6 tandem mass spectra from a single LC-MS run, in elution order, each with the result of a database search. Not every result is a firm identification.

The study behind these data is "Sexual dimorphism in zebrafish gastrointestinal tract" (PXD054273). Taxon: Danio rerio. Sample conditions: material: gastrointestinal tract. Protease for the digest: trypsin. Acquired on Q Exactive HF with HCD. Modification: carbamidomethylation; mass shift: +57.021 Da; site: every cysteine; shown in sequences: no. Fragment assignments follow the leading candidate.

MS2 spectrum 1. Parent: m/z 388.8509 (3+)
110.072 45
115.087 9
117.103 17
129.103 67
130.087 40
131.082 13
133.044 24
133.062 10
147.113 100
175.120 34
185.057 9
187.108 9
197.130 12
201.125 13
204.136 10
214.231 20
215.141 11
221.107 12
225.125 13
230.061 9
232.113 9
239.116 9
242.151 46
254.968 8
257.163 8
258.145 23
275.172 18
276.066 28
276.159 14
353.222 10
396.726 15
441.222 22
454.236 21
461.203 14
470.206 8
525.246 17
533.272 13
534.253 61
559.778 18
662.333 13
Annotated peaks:
ion	m/z
y1+ +K	147.113
y2+ +Q	275.172
y5+ +QQM	662.333
b2+ +KE	258.145
y1-H2O+	129.103
y1-NH3+	130.087
y2-H2O+	257.163
Plausible peptides: {"KEEDQQMQK with an M+1 precursor": "40%"}
Observed mass: 1163.531 Da (M+1 peak)

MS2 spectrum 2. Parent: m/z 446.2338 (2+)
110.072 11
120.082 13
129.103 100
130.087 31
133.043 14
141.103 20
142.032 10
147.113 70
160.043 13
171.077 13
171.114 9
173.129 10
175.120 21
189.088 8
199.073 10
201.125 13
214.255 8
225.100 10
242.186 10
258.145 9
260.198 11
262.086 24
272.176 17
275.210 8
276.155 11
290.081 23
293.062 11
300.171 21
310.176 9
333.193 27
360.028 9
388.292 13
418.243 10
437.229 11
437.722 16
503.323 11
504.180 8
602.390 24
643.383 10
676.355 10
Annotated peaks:
ion	m/z
y1+ +K	147.113
y2+ +K	275.210
y3+ +L	388.292
y4+ +D	503.323
y5+ +V	602.390
b2+ +CE	290.081
b4+ +VD	504.180
y1-H2O+	129.103
y1-NH3+	130.087
a1+	133.043
a2+	262.086
p-H2O++	437.229
p-NH3++	437.722
Plausible peptides: {"CEVDLKK": "90%"}
Mods: only the fixed ones; Calculated monoisotopic mass: 890.4532 Da; Precursor error: -0.1 ppm; Matched intensity: 51%; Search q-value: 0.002; Protein's organism: Danio rerio; Observed mass: 890.453 Da

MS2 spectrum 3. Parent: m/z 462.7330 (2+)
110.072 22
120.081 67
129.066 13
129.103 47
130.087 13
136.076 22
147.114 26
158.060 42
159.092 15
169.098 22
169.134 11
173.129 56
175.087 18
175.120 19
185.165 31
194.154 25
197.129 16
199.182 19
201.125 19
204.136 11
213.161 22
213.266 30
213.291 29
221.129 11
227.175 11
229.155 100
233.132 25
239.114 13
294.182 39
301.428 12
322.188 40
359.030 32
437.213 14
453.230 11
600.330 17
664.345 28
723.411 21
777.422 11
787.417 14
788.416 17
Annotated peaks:
ion	m/z
y1+ +R	175.120
y2+ +F	322.188
y3+ +D	437.213
y5+ +QV	664.345
y6+ +L	777.422
b2-CH4SO+	197.129
a2+	233.132
imm(F)	120.081
Plausible peptides: {"M(ox)LQVDFR": "85%"}
Mods: oxidation on M1; Calculated monoisotopic mass: 923.4535 Da; Precursor error: -2.2 ppm; Matched intensity: 22%; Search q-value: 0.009; Protein's organism: Danio rerio; Observed mass: 923.451 Da

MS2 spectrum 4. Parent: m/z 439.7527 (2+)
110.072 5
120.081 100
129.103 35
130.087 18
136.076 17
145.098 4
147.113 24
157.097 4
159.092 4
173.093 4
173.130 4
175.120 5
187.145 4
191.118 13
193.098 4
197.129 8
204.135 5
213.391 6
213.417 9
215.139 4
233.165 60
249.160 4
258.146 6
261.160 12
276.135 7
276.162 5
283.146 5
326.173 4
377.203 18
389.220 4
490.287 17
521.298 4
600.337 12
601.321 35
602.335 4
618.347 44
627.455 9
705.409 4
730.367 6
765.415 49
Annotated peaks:
ion	m/z
y1+ +K	147.113
y3+ +TE	377.203
y4+ +L	490.287
y5+ +Q	618.347
y6+ +F	765.415
b2+ +LF	261.160
b3+ +Q	389.220
y1-H2O+	129.103
y1-NH3+	130.087
y2-H2O+	258.146
y5-H2O+	600.337
y5-NH3+	601.321
a2+	233.165
int. LT-CO	187.145
int. LT-H2O	197.129
int. LT	215.139
int. FQ	276.135
imm(F)	120.081
Plausible peptides: {"LFQLTEK": "85%"}
Mods: none; Calculated monoisotopic mass: 877.4909 Da; Precursor error: -0.1 ppm; Matched intensity: 78%; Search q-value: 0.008; Observed mass: 877.491 Da

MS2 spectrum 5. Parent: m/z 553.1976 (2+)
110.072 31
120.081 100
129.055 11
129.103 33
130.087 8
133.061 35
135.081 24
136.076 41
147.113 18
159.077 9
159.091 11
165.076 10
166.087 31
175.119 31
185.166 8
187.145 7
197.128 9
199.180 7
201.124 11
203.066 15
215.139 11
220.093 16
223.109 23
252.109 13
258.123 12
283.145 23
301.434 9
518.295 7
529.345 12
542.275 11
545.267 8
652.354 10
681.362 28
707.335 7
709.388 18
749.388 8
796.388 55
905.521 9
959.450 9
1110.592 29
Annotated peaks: none
Plausible peptides: unidentified
Observed mass: 1104.381 Da

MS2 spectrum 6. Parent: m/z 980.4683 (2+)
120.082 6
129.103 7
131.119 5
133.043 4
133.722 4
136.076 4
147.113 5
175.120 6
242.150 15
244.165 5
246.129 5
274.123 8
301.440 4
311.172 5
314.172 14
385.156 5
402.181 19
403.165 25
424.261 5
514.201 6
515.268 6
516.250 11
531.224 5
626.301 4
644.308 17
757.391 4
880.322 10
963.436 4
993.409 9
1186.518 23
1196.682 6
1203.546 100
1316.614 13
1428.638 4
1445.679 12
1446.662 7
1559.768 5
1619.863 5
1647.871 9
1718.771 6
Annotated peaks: none
Plausible peptides: none found
Observed mass: 1958.922 Da